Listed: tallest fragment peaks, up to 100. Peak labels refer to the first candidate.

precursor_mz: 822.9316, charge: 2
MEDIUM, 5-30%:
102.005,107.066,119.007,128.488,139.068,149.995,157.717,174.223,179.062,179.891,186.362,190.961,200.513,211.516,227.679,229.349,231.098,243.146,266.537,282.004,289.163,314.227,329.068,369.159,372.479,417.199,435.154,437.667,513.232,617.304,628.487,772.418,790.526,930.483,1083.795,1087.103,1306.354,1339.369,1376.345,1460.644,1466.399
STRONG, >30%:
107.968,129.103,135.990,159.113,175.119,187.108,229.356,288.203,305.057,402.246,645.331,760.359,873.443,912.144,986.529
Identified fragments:
175.12  y1
289.16  y2
402.25  y3
645.33  y5
760.36  y6
873.44  y7
986.53  y8
187.11  b2
417.20  b4
772.42  b7
513.23  b5-H2O
159.11  a2
Match: SVTENKLLDQDLNR
Conf.: confident
Lower-ranked matches: none
Calculated mass: 1643.8479 Da | Error: +0.5 ppm | Bond coverage: 9 of 13 | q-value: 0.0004 | Organism: Mus musculus | Residues the ladder does not order: S1-V2, T3-E4, N5-K6, Q10-D11

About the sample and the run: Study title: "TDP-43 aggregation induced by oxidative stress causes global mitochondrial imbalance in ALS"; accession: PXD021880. Species sampled: Mus musculus. The proteins underwent trypsin digestion. Data were collected on Q Exactive HF. The software merged each recognised isotope cluster into one peak at charge 1.